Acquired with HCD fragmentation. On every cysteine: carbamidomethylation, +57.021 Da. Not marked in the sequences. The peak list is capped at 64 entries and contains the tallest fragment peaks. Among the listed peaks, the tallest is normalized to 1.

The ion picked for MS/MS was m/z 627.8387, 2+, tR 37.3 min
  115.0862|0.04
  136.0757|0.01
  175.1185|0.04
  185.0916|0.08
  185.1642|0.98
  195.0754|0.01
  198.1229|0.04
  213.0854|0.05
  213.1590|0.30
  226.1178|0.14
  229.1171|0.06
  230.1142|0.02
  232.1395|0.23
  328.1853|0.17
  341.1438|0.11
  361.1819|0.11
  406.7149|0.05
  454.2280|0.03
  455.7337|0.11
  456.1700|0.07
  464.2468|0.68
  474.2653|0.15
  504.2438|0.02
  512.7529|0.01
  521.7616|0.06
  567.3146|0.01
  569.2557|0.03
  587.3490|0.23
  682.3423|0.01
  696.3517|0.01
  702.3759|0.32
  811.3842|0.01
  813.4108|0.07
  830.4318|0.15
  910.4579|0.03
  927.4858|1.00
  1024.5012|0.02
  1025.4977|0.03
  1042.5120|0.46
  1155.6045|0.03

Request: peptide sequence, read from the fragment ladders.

Precursor m/z 627.8387 at 2+ works out to 1253.663 Da neutral mass.

y-ion series, C-terminus onward, starting at 19.018 (water plus a proton):
y1 175.1185: +156.1007 = R
y2 232.1395: +57.0210 = G
y3 361.1819: +129.0424 = E
y4 474.2653: +113.0834 = L/I
y5 587.3490: +113.0837 = L/I
y6 702.3759: +115.0269 = D
y7 830.4318: +128.0559 = Q
y8 927.4858: +97.0540 = P
y9 1042.5120: +115.0262 = D
y10 1155.6045: +113.0925 = L/I
MH+ minus the last y ion: 99.07 = V

Beginning at a proton (1.007), read the b ions from the N-terminus:
b2 213.1590: +212.1517 = perhaps L/I + V (order unknown)
b3 328.1853: +115.0263 = D

The spectrum is assigned to VIDPQDLLEGR, calculated mass 1253.662 Da. Caveat: nothing in these steps tells L from I.

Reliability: very high
What each peak is:
- 175.1185: y1
- 232.1395: y2
- 361.1819: y3
- 474.2653: y4
- 587.3490: y5
- 702.3759: y6
- 830.4318: y7
- 927.4858: y8
- 464.2468: y8(2+)
- 1042.5120: y9
- 521.7616: y9(2+)
- 1155.6045: y10
- 213.1590: b2
- 328.1853: b3
- 813.4108: y7-17
- 406.7149: y7-18(2+)
- 910.4579: y8-17
- 455.7337: y8-17(2+)
- 1024.5012: y9-18
- 512.7529: y9-18(2+)
- 185.1642: a2
- 185.0916: int. DP-28
- 198.1229: int. PQ-28
- 213.0854: int. DP
- 226.1178: int. PQ
- 229.1171: int. ID
- 341.1438: int. DPQ
- 454.2280: int. IDPQ
- 456.1700: int. DPQD
- 567.3146: int. PQDLL
- 696.3517: int. PQDLLE
- 1025.4977: y9-18 iso1